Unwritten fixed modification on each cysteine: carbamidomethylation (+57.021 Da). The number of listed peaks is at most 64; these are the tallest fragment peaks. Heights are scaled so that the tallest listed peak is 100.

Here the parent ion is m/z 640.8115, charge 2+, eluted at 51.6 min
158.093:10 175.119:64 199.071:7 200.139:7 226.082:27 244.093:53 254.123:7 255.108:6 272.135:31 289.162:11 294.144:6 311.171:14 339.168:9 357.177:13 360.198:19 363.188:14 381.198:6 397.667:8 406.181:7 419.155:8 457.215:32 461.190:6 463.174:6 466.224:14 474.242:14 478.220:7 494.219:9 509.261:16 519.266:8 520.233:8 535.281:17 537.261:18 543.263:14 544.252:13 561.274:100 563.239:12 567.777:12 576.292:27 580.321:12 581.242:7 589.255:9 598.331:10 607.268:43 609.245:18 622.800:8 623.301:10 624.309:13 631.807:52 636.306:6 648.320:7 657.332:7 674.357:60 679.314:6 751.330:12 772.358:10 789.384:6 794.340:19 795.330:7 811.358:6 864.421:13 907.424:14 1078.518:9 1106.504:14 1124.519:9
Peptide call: ENIIDLSNANR, carrying a sodium ion in place of a proton (+21.982 Da) at an undetermined site (very likely)
Neutral mass: 1279.608 Da
Explained peaks:
561.274 → y_5
175.119 → y_1
674.357 → y_6
244.093 → b_2
631.807 → precursor-H2O++
607.268 → b_5
457.215 → y_4-NH3
272.135 → y_2-NH3
576.292 → y_10++
226.082 → b_2-H2O
794.340 → y_7-NH3
360.198 → y_3
474.242 → y_4
1106.504 → b_10
907.424 → y_8-NH3
543.263 → y_5-H2O
357.177 → b_3
544.252 → y_5-NH3
567.777 → y_10-NH3++
289.162 → y_2
158.093 → y_1-NH3
339.168 → b_3-H2O
1078.518 → a_10
589.255 → b_5-H2O
519.266 → y_9++
657.332 → y_6-NH3

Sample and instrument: The sample was prepared from Mus musculus. Digested with trypsin. Tandem mass spectra were obtained on Q Exactive by means of HCD fragmentation.